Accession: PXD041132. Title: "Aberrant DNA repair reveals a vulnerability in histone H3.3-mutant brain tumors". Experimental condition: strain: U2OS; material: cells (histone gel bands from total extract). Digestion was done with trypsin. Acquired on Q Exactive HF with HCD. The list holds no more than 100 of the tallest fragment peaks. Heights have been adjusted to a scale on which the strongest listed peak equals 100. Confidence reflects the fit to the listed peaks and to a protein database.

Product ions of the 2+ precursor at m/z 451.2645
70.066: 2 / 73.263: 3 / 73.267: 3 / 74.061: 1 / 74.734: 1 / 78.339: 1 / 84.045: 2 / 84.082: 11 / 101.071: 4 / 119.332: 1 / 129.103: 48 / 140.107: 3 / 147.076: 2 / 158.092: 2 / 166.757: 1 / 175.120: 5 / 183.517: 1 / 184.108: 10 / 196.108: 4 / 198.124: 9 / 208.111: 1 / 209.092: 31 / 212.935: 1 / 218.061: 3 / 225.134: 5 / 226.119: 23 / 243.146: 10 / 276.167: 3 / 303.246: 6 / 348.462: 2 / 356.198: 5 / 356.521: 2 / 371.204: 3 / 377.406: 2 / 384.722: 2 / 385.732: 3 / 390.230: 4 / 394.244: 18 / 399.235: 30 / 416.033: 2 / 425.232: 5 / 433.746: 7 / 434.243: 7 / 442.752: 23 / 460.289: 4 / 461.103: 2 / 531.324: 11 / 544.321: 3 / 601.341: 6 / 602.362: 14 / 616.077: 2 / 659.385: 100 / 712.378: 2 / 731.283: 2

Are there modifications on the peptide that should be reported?
Yes, the following: propionylation on K6.

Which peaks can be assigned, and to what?
m/z 175.120: y1
m/z 276.167: y2
m/z 460.289: y3
m/z 531.324: y4
m/z 602.362: y5
m/z 659.385: y6
m/z 394.244: y7^2
m/z 243.146: b2
m/z 371.204: b4
m/z 158.092: y1-NH3
m/z 385.732: y7-NH3^2
m/z 225.134: b2-H2O
m/z 226.119: b2-NH3
m/z 442.752: parent-NH3^2
m/z 74.061: T immonium
m/z 84.082: K-NH3 immonium

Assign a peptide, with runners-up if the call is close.
1) NKGAAK(prop)TR, probability 90%

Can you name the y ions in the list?
y1, y2, y3, y4, y5, y6 and y7.